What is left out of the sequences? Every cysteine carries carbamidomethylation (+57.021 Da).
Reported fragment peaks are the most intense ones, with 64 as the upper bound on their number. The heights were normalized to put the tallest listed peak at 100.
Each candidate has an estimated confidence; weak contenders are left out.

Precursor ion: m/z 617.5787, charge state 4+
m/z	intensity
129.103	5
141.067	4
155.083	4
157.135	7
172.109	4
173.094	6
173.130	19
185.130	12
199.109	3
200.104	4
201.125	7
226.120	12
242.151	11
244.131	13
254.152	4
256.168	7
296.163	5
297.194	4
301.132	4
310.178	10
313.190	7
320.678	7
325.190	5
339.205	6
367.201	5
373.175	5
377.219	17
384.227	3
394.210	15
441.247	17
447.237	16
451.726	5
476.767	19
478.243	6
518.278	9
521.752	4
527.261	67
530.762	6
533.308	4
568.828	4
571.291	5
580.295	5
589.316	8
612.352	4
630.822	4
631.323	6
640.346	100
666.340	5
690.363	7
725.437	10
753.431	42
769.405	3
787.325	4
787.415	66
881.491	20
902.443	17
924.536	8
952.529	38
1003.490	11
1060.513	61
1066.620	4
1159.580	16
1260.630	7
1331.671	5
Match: RGPTDILQALAATVGTDPTAAHYK
Confidence: 99%
Close rivals: none in contention
Chemical formula: C108H175N31O35 | Share of listed intensity explained: 95% | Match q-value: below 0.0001 | Source protein: Protein PTCD3 homolog, mitochondrial-like (LOC113508484, A0A7E5X4M0) | Protein positions: 47-70 | Taxon: Trichoplusia ni | Precursor neutral mass: 2466.286 Da | Order not shown by the fragments: R1-D5, Y23-K24
Identified fragments:
129.103	5	y1-H2O
141.067	4	none
155.083	4	int(GP)
157.135	7	int(AL-CO)
172.109	4	int(QA-CO)
173.094	6	int(AT)
173.130	19	int(TV-CO)
185.130	12	int(AL)
199.109	3	int(PT)
200.104	4	int(QA)
201.125	7	int(TV)
226.120	12	int(AAT-H2O)
242.151	11	int(LQ)
244.131	13	int(AAT)
254.152	4	none
256.168	7	int(ALA)
296.163	5	none
297.194	4	none
301.132	4	int(HY)
310.178	10	y2
313.190	7	int(LQA)
320.678	7	b6++
325.190	5	none
339.205	6	none
367.201	5	none
373.175	5	int(VGTD)
377.219	17	b7++
384.227	3	int(QALA)
394.210	15	y7++
441.247	17	b8++
447.237	16	y3
451.726	5	y8++
476.767	19	b9++
478.243	6	int(PTAAH)
518.278	9	y4
521.752	4	y10-H2O++
527.261	67	b5
530.762	6	y10++
533.308	4	b10++
568.828	4	b11++
571.291	5	y11-H2O++
580.295	5	y11++
589.316	8	y5
612.352	4	a6
630.822	4	y12++
631.323	6	y12++ 13C
640.346	100	b6
666.340	5	y13++
690.363	7	y6
725.437	10	a7
753.431	42	b7
769.405	3	y7-H2O
787.325	4	none
787.415	66	y7
881.491	20	b8
902.443	17	y8
924.536	8	a9
952.529	38	b9
1003.490	11	y9
1060.513	61	y10
1066.620	4	none
1159.580	16	y11
1260.630	7	y12
1331.671	5	y13

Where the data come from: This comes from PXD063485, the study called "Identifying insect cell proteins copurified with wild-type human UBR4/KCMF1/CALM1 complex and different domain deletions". Species: Trichoplusia ni. Experimental condition: strain: High Five cells; material: purified recombinant human UBR4/KCMF1/CALM1 complex with copurified insect proteins; extract: HisTrap affinity and size-exclusion purification. Protein cleavage by trypsin. Fragmentation was carried out by HCD, with Orbitrap Exploris 480 as the instrument.